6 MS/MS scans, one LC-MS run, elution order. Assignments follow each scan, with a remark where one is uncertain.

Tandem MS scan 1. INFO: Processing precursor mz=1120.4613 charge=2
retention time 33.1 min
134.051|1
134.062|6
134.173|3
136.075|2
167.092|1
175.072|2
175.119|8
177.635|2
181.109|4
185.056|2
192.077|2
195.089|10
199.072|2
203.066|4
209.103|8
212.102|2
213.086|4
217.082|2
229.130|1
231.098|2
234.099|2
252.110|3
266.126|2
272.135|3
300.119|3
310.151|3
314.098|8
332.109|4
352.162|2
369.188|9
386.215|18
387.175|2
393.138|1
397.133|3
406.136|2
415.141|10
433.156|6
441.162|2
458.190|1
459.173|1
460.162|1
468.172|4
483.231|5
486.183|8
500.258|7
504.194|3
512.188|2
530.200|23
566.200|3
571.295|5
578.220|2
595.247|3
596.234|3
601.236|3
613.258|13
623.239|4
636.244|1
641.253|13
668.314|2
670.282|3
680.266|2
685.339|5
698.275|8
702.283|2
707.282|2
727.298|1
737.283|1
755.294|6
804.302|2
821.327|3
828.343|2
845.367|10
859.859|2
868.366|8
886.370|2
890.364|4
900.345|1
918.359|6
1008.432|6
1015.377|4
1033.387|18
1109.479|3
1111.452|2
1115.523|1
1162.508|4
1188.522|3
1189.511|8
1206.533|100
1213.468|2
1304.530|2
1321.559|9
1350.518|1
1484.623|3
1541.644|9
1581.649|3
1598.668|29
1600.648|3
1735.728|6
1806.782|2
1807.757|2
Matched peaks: {"imm. Y": 136.075, "internal-HG-CO": 167.092, "a2": 175.072, "y1": 175.119, "internal-AH-CO": 181.109, "b2-H2O": 185.056, "internal-HG": 195.089, "internal-SE-H2O": 199.072, "b2": 203.066, "internal-AH": 209.103, "internal-NP": 212.102, "internal-DP": 213.086, "internal-SE": 217.082, "internal-ET": 231.098, "internal-HGG": 252.110, "internal-AHG": 266.126, "y2-NH3": 272.135, "internal-TAH": 310.151, "b3-H2O": 314.098, "b3": 332.109, "y3-NH3": 369.188, "y3": 386.215, "internal-GGYD": 393.138, "b4-H2O": 415.141, "b4": 433.156, "internal-C[Carbamidomethyl]NAN": 460.162, "y4-NH3": 483.231, "b5-H2O": 486.183, "y4": 500.258, "b5": 504.194, "y5": 571.295, "a6": 613.258, "b6-H2O": 623.239, "internal-PTYC[Carbamidomethyl]N": 636.244, "b6": 641.253, "y6-NH3": 668.314, "a7": 670.282, "b7-H2O": 680.266, "y6": 685.339, "b7": 698.275, "internal-PTYC[Carbamidomethyl]NA": 707.282, "a8": 727.298, "b8-H2O": 737.283, "b8": 755.294, "y7-NH3": 828.343, "y7": 845.367, "y15-NH3²⁺": 859.859, "y15²⁺": 868.366, "a9": 890.364, "b9-H2O": 900.345, "b9": 918.359, "y8": 1008.432, "b10-H2O": 1015.377, "b10": 1033.387, "y9": 1109.479, "precursor-NH3²⁺": 1111.452, "y10-H2O": 1188.522, "y10-NH3": 1189.511, "y10": 1206.533, "b12-H2O": 1213.468, "y11-NH3": 1304.530, "y11": 1321.559, "y12": 1484.623, "y13": 1541.644, "y14-NH3": 1581.649, "y14": 1598.668, "y15": 1735.728}
Top hit: DSETAHGGYDPTYC[Carbamidomethyl]NANPNR selected as M+1 (99%)

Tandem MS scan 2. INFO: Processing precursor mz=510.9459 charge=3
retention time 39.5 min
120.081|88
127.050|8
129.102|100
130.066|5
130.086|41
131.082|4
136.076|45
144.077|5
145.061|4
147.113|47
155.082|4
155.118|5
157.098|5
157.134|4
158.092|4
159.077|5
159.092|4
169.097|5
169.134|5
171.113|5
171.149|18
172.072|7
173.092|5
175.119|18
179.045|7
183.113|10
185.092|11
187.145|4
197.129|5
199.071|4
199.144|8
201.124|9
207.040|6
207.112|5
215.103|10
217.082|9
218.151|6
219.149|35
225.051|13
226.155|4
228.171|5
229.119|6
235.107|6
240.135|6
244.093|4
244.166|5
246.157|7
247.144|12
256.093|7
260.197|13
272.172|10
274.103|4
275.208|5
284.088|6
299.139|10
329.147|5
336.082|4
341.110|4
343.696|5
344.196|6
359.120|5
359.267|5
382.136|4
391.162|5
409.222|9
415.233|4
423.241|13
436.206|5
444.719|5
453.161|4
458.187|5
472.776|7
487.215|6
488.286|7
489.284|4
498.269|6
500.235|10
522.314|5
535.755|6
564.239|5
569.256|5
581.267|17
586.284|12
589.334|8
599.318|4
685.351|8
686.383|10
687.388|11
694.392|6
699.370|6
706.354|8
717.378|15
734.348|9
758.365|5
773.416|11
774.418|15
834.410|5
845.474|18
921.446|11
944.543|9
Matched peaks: {"y1-H2O": 129.102, "y1-NH3": 130.086, "a2": 144.077, "y1": 147.113, "b2": 172.072, "internal-GSE-H2O": 256.093, "y2": 260.197, "internal-GSE": 274.103, "internal-NDV": 329.147, "internal-END-H2O": 341.110, "internal-END": 359.120, "y3": 359.267, "y7²⁺": 423.241, "internal-ENDV": 458.187, "y8²⁺": 472.776, "b5": 487.215, "y9²⁺": 522.314, "b6-NH3": 569.256, "b6": 586.284, "b7": 685.351, "y6-H2O": 699.370, "y6": 717.378, "y7": 845.474, "y8": 944.543}
Top hit: NGSEVVVKENDVIK selected as M+1 (99%)

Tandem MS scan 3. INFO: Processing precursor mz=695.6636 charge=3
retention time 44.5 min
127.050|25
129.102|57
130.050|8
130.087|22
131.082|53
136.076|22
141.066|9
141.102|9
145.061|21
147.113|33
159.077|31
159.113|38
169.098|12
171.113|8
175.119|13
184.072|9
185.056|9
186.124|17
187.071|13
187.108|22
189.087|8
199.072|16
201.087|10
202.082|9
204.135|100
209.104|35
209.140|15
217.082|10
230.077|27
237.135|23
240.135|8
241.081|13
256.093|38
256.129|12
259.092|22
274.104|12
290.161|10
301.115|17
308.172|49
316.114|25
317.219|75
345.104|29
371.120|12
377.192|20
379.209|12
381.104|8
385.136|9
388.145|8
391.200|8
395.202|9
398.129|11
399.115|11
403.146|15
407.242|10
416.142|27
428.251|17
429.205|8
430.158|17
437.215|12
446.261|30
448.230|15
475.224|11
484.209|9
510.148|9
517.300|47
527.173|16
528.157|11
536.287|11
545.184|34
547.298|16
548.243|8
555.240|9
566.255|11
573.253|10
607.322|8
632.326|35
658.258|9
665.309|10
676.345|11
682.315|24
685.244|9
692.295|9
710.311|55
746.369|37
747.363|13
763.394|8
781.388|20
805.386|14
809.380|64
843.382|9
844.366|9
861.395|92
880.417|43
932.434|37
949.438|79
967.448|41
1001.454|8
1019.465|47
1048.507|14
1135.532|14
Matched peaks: {"b2-H2O": 127.050, "y1-H2O": 129.102, "y1-NH3": 130.087, "internal-AS-CO": 131.082, "internal-AS-H2O": 141.066, "b2": 145.061, "y1": 147.113, "internal-AS": 159.077, "y3²⁺": 159.113, "internal-VA": 171.113, "y2-H2O": 186.124, "internal-AN[Deamidated]": 187.071, "y2-NH3": 187.108, "internal-SE-CO": 189.087, "internal-SE-H2O": 199.072, "internal-AE": 201.087, "internal-N[Deamidated]N-CO": 202.082, "y2": 204.135, "internal-AH": 209.104, "internal-HV-CO": 209.140, "internal-SE": 217.082, "internal-N[Deamidated]N": 230.077, "internal-HV": 237.135, "internal-EE-H2O": 241.081, "b3-H2O": 256.093, "internal-EE": 259.092, "b3": 274.104, "internal-AN[Deamidated]N": 301.115, "internal-VAH": 308.172, "internal-DAE": 316.114, "y3": 317.219, "internal-N[Deamidated]ND": 345.104, "internal-AHVA": 379.209, "b4-H2O": 385.136, "internal-SAN[Deamidated]N": 388.145, "internal-HVAS": 395.202, "b4": 403.146, "internal-VAHV": 407.242, "internal-AN[Deamidated]ND": 416.142, "y4-H2O": 428.251, "internal-NDAE": 430.158, "internal-EVAH": 437.215, "y4": 446.261, "b10-H2O²⁺": 475.224, "b5-H2O": 484.209, "y5": 517.300, "b6-H2O": 555.240, "b6": 573.253, "y6": 632.326, "a7": 682.315, "b7-H2O": 692.295, "b7": 710.311, "y7": 746.369, "a8": 781.388, "b8": 809.380, "y8-H2O": 843.382, "y8-NH3": 844.366, "y8": 861.395, "b9": 880.417, "y9": 932.434, "b10-H2O": 949.438, "b10": 967.448, "y10-H2O": 1001.454, "y10": 1019.465, "b11-H2O": 1048.507, "b12-H2O": 1135.532}
Top hit: GSEEVAHVASVSAN[Deamidated]NDAEIGK (70%); else GSEEVAHVASVSANN[Deamidated]DAEIGK (25%)

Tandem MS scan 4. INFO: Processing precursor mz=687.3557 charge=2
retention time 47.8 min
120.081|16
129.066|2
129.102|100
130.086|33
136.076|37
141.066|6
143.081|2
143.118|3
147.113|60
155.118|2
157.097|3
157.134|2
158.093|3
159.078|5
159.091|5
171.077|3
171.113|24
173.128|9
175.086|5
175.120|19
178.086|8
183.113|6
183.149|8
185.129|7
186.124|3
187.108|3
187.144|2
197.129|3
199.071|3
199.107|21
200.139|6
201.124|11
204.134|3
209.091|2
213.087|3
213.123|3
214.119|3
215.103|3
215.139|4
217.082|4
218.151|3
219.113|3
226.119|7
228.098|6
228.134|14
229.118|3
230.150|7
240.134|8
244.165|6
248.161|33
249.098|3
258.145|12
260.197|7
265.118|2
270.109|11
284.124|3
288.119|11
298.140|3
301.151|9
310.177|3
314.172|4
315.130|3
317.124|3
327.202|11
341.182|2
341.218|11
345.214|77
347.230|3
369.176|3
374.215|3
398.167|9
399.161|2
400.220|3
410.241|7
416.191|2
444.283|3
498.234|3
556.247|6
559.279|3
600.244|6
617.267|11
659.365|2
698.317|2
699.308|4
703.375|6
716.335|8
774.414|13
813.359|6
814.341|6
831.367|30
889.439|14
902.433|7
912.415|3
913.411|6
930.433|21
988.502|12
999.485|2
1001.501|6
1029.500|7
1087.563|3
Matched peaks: {"y1-H2O": 129.102, "y1-NH3": 130.086, "y1": 147.113, "imm. W": 159.091, "b2": 186.124, "y2-H2O": 230.150, "y2": 248.161, "b3-NH3": 284.124, "b3": 301.151, "internal-VDV": 314.172, "y3-H2O": 327.202, "y3": 345.214, "b4-NH3": 398.167, "internal-NW[Oxidation]V": 416.191, "y4": 444.283, "b5-NH3": 600.244, "b5": 617.267, "b6-NH3": 699.308, "b6": 716.335, "b7-H2O": 813.359, "b7-NH3": 814.341, "b7": 831.367, "a8": 902.433, "b8-H2O": 912.415, "b8-NH3": 913.411, "b8": 930.433, "a9": 1001.501, "b9": 1029.500}
Top hit: KGDNW[Oxidation]VDVVPTK (75%)

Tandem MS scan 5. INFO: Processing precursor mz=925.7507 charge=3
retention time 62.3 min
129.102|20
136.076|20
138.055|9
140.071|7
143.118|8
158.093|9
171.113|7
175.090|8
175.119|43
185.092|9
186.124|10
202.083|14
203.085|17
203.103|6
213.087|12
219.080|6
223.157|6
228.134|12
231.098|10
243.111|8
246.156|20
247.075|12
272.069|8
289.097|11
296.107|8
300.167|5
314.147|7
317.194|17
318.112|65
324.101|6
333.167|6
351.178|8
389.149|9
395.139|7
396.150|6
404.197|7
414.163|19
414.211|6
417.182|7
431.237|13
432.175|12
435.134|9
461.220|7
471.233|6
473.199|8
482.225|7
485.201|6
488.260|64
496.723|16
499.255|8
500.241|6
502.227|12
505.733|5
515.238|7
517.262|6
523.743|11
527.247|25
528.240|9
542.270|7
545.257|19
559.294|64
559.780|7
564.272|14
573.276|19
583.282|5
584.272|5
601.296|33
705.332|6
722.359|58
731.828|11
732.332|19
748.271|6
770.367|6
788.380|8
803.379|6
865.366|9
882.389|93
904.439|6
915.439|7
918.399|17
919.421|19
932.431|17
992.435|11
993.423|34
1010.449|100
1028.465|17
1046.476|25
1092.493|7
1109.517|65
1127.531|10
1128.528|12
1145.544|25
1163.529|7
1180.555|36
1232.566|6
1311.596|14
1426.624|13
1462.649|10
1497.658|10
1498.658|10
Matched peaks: {"imm. Y": 136.076, "internal-AV-CO": 143.118, "y1-NH3": 158.093, "internal-AV": 171.113, "internal-MA-CO": 175.090, "y1": 175.119, "internal-SN": 202.083, "internal-MA": 203.085, "a2": 203.103, "b2-H2O": 213.087, "internal-DM-CO": 219.080, "internal-NI": 228.134, "b2": 231.098, "internal-AGN": 243.111, "y2": 246.156, "internal-DM": 247.075, "internal-QC[Carbamidomethyl]": 289.097, "internal-C[Carbamidomethyl]Y-CO": 296.107, "y3-NH3": 300.167, "internal-AGNA": 314.147, "y3": 317.194, "internal-MAD": 318.112, "internal-C[Carbamidomethyl]Y": 324.101, "internal-ADMA": 389.149, "internal-C[Carbamidomethyl]YA": 395.139, "b4-H2O": 414.163, "y4-NH3": 414.211, "internal-VMAD": 417.182, "y4": 431.237, "b4": 432.175, "y5-NH3": 471.233, "y5": 488.260, "y9²⁺": 505.733, "a5": 517.262, "b10²⁺": 523.743, "b5-H2O": 527.247, "y6-NH3": 542.270, "b5": 545.257, "y6": 559.294, "b11-H2O²⁺": 564.272, "b11²⁺": 573.276, "y7-NH3": 705.332, "y7": 722.359, "b14²⁺": 731.828, "b14²⁺ M+1": 732.332, "b7-H2O": 770.367, "b7": 788.380, "y8-NH3": 865.366, "y8": 882.389, "a9": 904.439, "b9": 932.431, "y9": 1010.449, "b10-H2O": 1028.465, "b10": 1046.476, "y10-NH3": 1092.493, "y10": 1109.517, "b11-H2O": 1127.531, "b11-NH3": 1128.528, "b11": 1145.544, "y11-NH3": 1163.529, "y11": 1180.555, "y12": 1311.596, "y13": 1426.624, "b14": 1462.649, "y14": 1497.658, "y14 M+1": 1498.658}
Top hit: ETSNIKDGSNVMADMAVQC[Carbamidomethyl]YAGNAAR selected as M+2 (99%)

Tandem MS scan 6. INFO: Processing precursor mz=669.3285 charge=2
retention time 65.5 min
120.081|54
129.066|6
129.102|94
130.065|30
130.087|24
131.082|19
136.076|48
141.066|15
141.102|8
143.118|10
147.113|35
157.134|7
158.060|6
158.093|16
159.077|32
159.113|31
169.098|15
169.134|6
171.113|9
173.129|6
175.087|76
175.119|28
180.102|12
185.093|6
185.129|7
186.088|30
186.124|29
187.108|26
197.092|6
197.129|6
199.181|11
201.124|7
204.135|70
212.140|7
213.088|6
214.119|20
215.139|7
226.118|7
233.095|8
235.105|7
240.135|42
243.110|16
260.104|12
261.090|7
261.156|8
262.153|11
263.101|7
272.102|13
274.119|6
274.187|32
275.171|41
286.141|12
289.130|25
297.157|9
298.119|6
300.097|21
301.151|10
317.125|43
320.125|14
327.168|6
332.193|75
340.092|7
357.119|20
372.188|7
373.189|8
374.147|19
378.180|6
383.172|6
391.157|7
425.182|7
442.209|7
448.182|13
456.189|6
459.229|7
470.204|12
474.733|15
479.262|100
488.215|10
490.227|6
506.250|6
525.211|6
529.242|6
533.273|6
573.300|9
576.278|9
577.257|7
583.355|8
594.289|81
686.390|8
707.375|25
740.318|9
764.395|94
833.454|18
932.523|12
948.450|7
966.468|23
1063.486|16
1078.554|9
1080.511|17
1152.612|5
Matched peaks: {"imm. F": 120.081, "internal-GA": 129.066, "y1-H2O": 129.102, "y1-NH3": 130.087, "a2": 131.082, "b2-H2O": 141.066, "internal-GI-CO": 143.118, "y1": 147.113, "b2": 159.077, "internal-GI": 171.113, "internal-GAG": 186.088, "y2-H2O": 186.124, "y2-NH3": 187.108, "y2": 204.135, "internal-VN": 214.119, "b3-H2O": 240.135, "internal-W[Oxidation]G": 260.104, "internal-DF": 263.101, "y3": 275.171, "internal-GID": 286.141, "internal-NW[Oxidation]-CO": 289.130, "internal-SVN": 301.151, "internal-NW[Oxidation]": 317.125, "internal-DFG": 320.125, "y4": 332.193, "b4": 372.188, "internal-W[Oxidation]GI": 373.189, "internal-NW[Oxidation]G": 374.147, "y9-H2O²⁺": 474.733, "y5": 479.262, "internal-W[Oxidation]GID": 488.215, "y6-H2O": 576.278, "y6-NH3": 577.257, "y6": 594.289, "y7": 707.375, "y8": 764.395, "y9-H2O": 948.450, "y9": 966.468, "b10": 1063.486, "y10": 1080.511}
Top hit: ASVNW[Oxidation]GIDFGAGK (90%)

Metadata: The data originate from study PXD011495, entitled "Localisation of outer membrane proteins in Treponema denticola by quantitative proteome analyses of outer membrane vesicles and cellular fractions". Taxonomy: Treponema denticola ATCC 35405. Sample conditions: strain: ATCC 35405. Digestion was done with trypsin. Mass spectrometer Q Exactive, fragmentation HCD.